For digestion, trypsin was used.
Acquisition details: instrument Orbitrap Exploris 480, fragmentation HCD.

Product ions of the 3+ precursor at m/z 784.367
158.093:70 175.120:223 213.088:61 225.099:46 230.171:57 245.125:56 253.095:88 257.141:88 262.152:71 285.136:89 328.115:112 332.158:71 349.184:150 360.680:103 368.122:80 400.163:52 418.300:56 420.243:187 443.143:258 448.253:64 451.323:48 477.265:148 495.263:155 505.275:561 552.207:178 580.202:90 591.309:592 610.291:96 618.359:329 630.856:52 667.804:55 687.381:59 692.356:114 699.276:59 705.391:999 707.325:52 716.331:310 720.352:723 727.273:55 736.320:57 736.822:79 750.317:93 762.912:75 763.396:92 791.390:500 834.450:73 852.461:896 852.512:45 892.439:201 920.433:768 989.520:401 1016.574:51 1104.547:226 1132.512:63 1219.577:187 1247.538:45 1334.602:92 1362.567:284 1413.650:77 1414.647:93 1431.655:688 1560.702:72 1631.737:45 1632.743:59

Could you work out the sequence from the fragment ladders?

The uncharged mass of the precursor at m/z 784.367 (3+) is 2350.079 Da.

The y series is read from the C-terminus and starts from water plus a proton (19.018):
y1 175.120: +156.102 = R
y2 262.152: +87.032 = S
y3 349.184: +87.032 = S
y4 448.253: +99.069 = V
y5 505.275: +57.022 = G
y6 618.359: +113.084 = L/I
y7 705.391: +87.032 = S
y8 852.461: +147.070 = F
y9 989.520: +137.059 = H
y10 1104.547: +115.027 = D
y11 1219.577: +115.030 = D
y12 1334.602: +115.025 = D
y13 1431.655: +97.053 = P
y14 1560.702: +129.047 = E
y15 1631.737: +71.035 = A
Last y -> MH+ (whole peptide): 719.35 = an open gap

The b-ion series, read from the N-terminus, with a start of 1.007 (one proton):
b1 420.243: +419.236 = D with the terminal +304.21
b2 477.265: +57.022 = G
b3 591.309: +114.044 = N
b4 720.352: +129.043 = E
b5 791.390: +71.038 = A
b6 920.433: +129.043 = E
b8 1132.512: +212.079 = a mass that would fit D + P
b9 1247.538: +115.026 = D
b10 1362.567: +115.029 = D

The match is the peptide (+304.21)-DGNEAEPDDDHFSIGVSSR. Its calculated mass is 2350.063 Da. These steps cannot tell L from I.

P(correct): 99%
Interpreted peaks: y1 (175.120) | y2 (262.152) | y3 (349.184) | y4 (448.253) | y5 (505.275) | y6 (618.359) | y7 (705.391) | y8 (852.461) | y9 (989.520) | y9++ (495.263) | y10 (1104.547) | y11 (1219.577) | y11++ (610.291) | y12 (1334.602) | y12++ (667.804) | y13 (1431.655) | y13++ (716.331) | y14 (1560.702) | y15 (1631.737) | b1 (420.243) | b2 (477.265) | b3 (591.309) | b4 (720.352) | b5 (791.390) | b6 (920.433) | b8 (1132.512) | b9 (1247.538) | b10 (1362.567) | b11++ (750.317) | y1-NH3 (158.093) | y2-NH3 (245.125) | y3-NH3 (332.158) | y7-H2O (687.381) | y8-H2O (834.450) | y13-H2O (1413.650) | y13-H2O++ (707.325) | a4 (692.356) | a5 (763.396) | a6 (892.439) | internal PD (213.088) | internal DH-CO (225.099) | internal DH (253.095) | internal HF-CO (257.141) | internal HF (285.136) | internal PDD (328.115) | internal DDH (368.122) | internal DHF (400.163) | internal PDDD (443.143) | internal PDDDH (580.202) | internal PDDDHF (727.273) | y13-H2O 13C (1414.647) | y15 13C (1632.743)